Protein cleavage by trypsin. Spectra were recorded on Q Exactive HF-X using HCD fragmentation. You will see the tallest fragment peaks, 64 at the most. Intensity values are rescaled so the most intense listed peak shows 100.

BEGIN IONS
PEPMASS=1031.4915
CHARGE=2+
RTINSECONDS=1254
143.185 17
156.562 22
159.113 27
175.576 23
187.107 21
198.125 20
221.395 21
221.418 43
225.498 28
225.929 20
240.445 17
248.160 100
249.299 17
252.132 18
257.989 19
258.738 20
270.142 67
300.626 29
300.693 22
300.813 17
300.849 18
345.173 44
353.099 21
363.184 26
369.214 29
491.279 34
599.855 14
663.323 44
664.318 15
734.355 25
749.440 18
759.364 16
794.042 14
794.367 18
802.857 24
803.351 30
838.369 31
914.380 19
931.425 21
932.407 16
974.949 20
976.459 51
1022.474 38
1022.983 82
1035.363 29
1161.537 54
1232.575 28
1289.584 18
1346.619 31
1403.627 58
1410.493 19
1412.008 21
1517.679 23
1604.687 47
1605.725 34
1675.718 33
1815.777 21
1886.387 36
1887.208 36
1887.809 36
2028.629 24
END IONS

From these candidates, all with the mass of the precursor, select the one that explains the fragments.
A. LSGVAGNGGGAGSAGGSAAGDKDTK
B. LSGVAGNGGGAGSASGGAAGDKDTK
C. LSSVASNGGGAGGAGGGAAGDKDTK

Result: C, LSSVASNGGGAGGAGGGAAGDKDTK.

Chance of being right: 99%
What each peak is: [(248.160, "y2+"), (363.184, "y3+"), (491.279, "y4+"), (663.323, "y6+"), (734.355, "y7+"), (976.459, "y11+"), (1161.537, "y14+"), (1232.575, "y15+"), (1289.584, "y16+"), (1346.619, "y17+"), (1403.627, "y18+"), (1517.679, "y19+"), (1604.687, "y20+"), (802.857, "y20++"), (1675.718, "y21+"), (838.369, "y21++"), (931.425, "y23++"), (974.949, "y24++"), (345.173, "y3-H2O+"), (270.142, "b3-H2O+"), (369.214, "b4-H2O+"), (1022.474, "p-H2O++"), (1022.983, "p-NH3++"), (159.113, "SV-CO internal"), (187.107, "SV internal"), (803.351, "y20++ M+1")]